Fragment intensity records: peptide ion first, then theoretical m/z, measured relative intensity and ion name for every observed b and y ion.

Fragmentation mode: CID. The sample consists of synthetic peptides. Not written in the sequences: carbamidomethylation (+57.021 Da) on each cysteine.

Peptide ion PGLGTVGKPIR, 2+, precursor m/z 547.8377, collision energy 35
175.119  14 y1
268.166  14 b3
285.690  6 y5++
288.203  8 y2
325.187  17 b4
335.224  6 y6++
355.713  6 b8++
385.256  61 y3
414.259  19 y8++
426.235  31 b5
460.782  8 b10++
470.801  36 y9++
499.311  100 y10++
513.351  25 y4
525.303  36 b6
570.372  100 y5
669.441  53 y6
710.420  39 b8
770.488  25 y7
827.510  64 y8
920.556  17 b10
940.594  6 y9
997.615  19 y10

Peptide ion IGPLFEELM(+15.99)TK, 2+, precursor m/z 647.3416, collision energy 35
248.160  2 y2
268.166  3 b3
381.250  3 b4
395.196  5 y3
508.280  6 y4
528.318  9 b5
562.289  100 y9++
590.800  19 y10++
637.323  8 y5
657.361  1 b6
766.365  24 y6
786.403  3 b7
899.487  4 b8
913.434  32 y7
1026.518  3 y8
1046.523  3 b9
1123.570  3 y9
1180.592  4 y10

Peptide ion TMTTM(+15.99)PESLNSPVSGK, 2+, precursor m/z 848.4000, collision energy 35
291.166  2 y3
487.287  8 y5
557.791  1 y11++
574.320  6 y6
582.226  9 b5
631.308  8 y12++
681.832  5 y13++
688.362  10 y7
732.356  21 y14++
797.876  2 y15++
801.446  4 y8
808.322  4 b7
888.479  9 y9
895.354  1 b8
1008.438  3 b9
1017.521  1 y10
1114.574  100 y11
1122.481  3 b10
1209.513  5 b11
1261.609  9 y12
1362.657  4 y13
1405.634  3 b13
1463.705  2 y14
1492.666  1 b14

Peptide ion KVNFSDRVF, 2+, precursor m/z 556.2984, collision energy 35
166.086  8 y1
228.171  6 b2
245.145  2 b4++
265.155  2 y2
312.161  2 y5++
342.214  4 b3
385.695  2 y6++
421.256  24 y3
424.225  25 b7++
442.717  3 y7++
473.759  43 b8++
489.282  6 b4
492.251  8 y8++
536.283  15 y4
576.314  2 b5
623.315  31 y5
691.341  23 b6
770.383  39 y6
847.442  3 b7
884.426  100 y7
946.510  7 b8
983.495  59 y8

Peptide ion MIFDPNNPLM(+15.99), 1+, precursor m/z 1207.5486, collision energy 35
376.190  24 y3
490.233  14 y4
507.227  8 b4
604.280  4 b5
701.329  100 y6
718.323  8 b6
816.356  66 y7
832.366  82 b7
929.419  13 b8
963.424  37 y8
1042.503  85 b9
1076.508  3 y9

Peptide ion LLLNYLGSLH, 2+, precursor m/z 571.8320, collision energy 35
227.175  32 b2
269.161  2 y2
340.259  11 b3
345.184  2 y6++
356.193  13 y3
402.206  1 y7++
413.214  50 y4
454.302  13 b4
458.748  30 y8++
515.290  7 y9++
526.298  56 y5
617.366  21 b5
689.362  27 y6
730.450  19 b6
787.471  5 b7
803.405  55 y7
916.489  100 y8
987.587  2 b9
1029.573  2 y9

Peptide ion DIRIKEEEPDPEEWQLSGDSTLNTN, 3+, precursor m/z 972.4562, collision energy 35
348.151  3 y3
385.219  5 b3
461.235  3 y4
498.303  6 b4
507.267  9 b8++
555.793  5 b9++
562.283  3 y5
613.307  50 b10++
626.398  4 b5
649.315  3 y6
726.354  19 b12++
755.441  3 b6
764.342  3 y7
790.876  60 b13++
821.364  12 y8
884.484  58 b7
908.396  35 y9
947.945  54 b15++
1004.487  100 b16++
1013.526  8 b8
1021.480  19 y10
1048.003  47 b17++
1076.513  9 b18++
1134.027  15 b19++
1149.538  14 y11
1177.543  15 b20++
1209.533  4 y21++
1225.606  9 b10
1228.067  14 b21++
1284.609  93 b22++
1335.618  16 y12
1341.630  59 b23++
1344.125  6 y23++
1392.154  24 b24++
1464.660  4 y13
1690.755  5 y15
1902.835  3 y17